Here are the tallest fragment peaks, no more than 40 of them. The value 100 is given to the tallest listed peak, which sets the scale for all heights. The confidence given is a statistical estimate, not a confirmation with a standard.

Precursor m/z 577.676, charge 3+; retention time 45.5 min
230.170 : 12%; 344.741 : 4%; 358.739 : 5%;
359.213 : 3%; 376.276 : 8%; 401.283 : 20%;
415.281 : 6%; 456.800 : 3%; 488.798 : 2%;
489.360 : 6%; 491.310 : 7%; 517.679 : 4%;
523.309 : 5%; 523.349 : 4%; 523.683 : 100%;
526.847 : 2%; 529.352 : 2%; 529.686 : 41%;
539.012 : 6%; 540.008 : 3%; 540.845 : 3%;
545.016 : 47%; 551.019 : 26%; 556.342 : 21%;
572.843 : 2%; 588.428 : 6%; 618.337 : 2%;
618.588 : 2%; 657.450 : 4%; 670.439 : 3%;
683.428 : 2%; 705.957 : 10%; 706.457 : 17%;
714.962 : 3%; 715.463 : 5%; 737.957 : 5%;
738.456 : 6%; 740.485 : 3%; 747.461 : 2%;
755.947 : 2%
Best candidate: (tmt)-EK(tmt)IM(ox)S(ph)VIK(tmt)
Certainty: firm, 99%
Other possibilities: none
Intensity explained: 31% | Backbone bonds with an ion: 7 of 7 | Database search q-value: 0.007 | From protein: Sarcoplasmic/endoplasmic reticulum calcium ATPase 1 (Atp2a1, Q8R429) | Protein positions: 543-550 | Protein's organism: Mus musculus | Measured neutral mass: 1730.006 Da | Residues the ladder does not order: none
Fragment assignments: 230.17 intact tag | 358.74 b(2)(2+) | 359.21 b(1) | 376.28 y(1) | 415.28 b(3)(2+) | 488.80 b(4)(2+) | 489.36 y(2) | 523.31 b(5)-H3PO4(2+) | 545.02 p-H3PO4(3+) | 556.34 p-CH4SO(3+) | 572.84 b(6)-H3PO4(2+) | 588.43 y(3) | 657.45 y(4)-H3PO4

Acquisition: The sample was taken from Mus musculus. Recorded for this sample: strain: C57BL/6J; material: quadriceps muscle; extract: TiO2 phosphopeptide enrichment (acetyl-lysine flow-through); sex: male; mixed groups: young, aged, aged + Corylin, pooled reference. Peptides were produced with trypsin as the protease. MS instrument: Orbitrap Fusion Lumos.